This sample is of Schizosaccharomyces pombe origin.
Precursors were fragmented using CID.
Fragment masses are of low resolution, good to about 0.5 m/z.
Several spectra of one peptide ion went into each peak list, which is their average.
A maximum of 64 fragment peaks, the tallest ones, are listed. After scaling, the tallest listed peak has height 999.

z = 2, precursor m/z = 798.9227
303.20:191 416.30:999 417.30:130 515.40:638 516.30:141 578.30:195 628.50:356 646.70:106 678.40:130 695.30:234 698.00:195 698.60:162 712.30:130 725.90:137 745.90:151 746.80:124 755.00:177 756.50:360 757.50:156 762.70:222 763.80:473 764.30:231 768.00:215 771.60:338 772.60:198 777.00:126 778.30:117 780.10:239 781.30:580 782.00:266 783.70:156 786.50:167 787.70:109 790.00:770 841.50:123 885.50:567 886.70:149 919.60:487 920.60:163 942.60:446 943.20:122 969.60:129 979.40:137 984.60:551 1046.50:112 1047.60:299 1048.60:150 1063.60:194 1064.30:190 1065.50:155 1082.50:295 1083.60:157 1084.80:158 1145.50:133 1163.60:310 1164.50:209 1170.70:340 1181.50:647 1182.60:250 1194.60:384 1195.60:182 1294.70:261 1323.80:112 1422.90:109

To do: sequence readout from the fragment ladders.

The precursor's neutral mass is 1595.831 Da, given m/z 798.9227 and charge 2+.

y ladder from the C-terminus, baseline water + proton = 19.018:
y2 303.20: +284.18 = perhaps F + H, or H + M(+15.99), or K/Q + R (order unknown)
y3 416.30: +113.10 = L/I
y4 515.40: +99.10 = V
y5 628.50: +113.10 = L/I
y6 756.50: +128.00 = K/Q
y7 919.60: +163.10 = Y
y8 1047.60: +128.00 = K/Q
y9 1194.60: +147.00 = F
y10 1323.80: +129.20 = E
Remainder from the last y ion to MH+: 273.04 = perhaps S + W (order unknown)

b ions in order from the N-terminus, measured from a proton (1.007):
b 678.40: +677.39 = an unassigned stretch
b 841.50: +163.10 = Y
b 969.60: +128.10 = K/Q
b 1082.50: +112.90 = L/I
b 1181.50: +99.00 = V
b 1294.70: +113.20 = L/I
b 1422.90: +128.20 = K/Q
MH+ minus water minus the last b ion: 155.93 = R

These steps get as far as <gap 273.04>EF(K/Q)Y(K/Q)LVL(K/Q)R, leaving the gaps open. L stands for leucine or isoleucine, which have the same mass.

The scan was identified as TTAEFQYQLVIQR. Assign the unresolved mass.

273.04 = TTA (calculated 273.132)
The peptide's calculated mass is 1595.831 Da.

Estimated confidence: 99%
Peaks accounted for: y2+ = 303.20, y3+ = 416.30, y3+ isotope = 417.30, y4+ = 515.40, y4+ isotope = 516.30, y5+ = 628.50, b6+ = 678.40, y11++ = 698.00, y6+ = 756.50, y6+ isotope = 757.50, parent-H2O++ = 790.00, b7+ = 841.50, y7+ = 919.60, y7+ isotope = 920.60, b8+ = 969.60, y8+ = 1047.60, y8+ isotope = 1048.60, b9+ = 1082.50, b9+ isotope = 1083.60, b10-H2O+ = 1163.60, b10-H2O+ isotope = 1164.50, b10+ = 1181.50, b10+ isotope = 1182.60, y9+ = 1194.60, y9+ isotope = 1195.60, b11+ = 1294.70, y10+ = 1323.80, b12+ = 1422.90